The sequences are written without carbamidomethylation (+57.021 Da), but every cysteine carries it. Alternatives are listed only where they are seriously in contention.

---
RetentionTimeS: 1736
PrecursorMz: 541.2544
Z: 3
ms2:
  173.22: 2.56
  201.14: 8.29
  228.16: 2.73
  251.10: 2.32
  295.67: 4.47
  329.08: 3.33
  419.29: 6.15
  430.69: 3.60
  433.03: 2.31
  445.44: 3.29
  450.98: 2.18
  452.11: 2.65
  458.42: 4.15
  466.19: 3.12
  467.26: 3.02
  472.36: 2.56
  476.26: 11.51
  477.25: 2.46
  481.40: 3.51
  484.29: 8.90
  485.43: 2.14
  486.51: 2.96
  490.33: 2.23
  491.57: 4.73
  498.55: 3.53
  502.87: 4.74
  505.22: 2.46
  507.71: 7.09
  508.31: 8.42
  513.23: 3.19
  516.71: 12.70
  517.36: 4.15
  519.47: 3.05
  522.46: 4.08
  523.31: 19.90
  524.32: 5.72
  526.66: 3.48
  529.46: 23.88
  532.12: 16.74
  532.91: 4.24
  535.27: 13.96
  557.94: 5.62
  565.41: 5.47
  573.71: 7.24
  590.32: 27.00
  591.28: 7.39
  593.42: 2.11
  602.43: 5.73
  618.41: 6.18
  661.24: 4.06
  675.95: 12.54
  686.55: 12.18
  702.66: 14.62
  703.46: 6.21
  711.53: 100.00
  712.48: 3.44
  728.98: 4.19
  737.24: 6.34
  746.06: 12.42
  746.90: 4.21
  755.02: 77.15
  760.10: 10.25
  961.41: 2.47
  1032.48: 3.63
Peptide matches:
  ISADDKDDTANGPRF	99%
Modifications: none
Bond coverage: 9 of 14
Protein match: Cadherin-11 (CDH11, P55287)
Residues: 513-527
Cleavage: one end was not made by the enzyme
Order not fixed by the main ion series: D5-T9, P13-R14
Identified fragments:
173.22 → a2
201.14 → b2
419.29 → y3
476.26 → y4
477.25 → y4 13C
481.40 → b9 2+
484.29 → b5-H2O
485.43 → b5-H2O 13C
516.71 → b10 2+
535.27 → precursor-H2O 3+
573.71 → b11 2+
590.32 → y5
591.28 → y5 13C
618.41 → y11 2+
661.24 → y6
675.95 → y12 2+
702.66 → y13-H2O 2+ or y13-NH3 2+
711.53 → y13 2+
728.98 → b14 2+
746.06 → y14-H2O 2+
755.02 → y14 2+
961.41 → b9
1032.48 → b10

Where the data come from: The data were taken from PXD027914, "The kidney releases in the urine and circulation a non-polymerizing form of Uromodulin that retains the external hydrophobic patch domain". Origin (species): Homo sapiens. Sample details: method: Orbitrap Fusion Lumos, chymotrypsin digest, CID. Cleavage enzyme: chymotrypsin. Which fragmentation method? CID. Fragment m/z values are accurate only to about 0.5.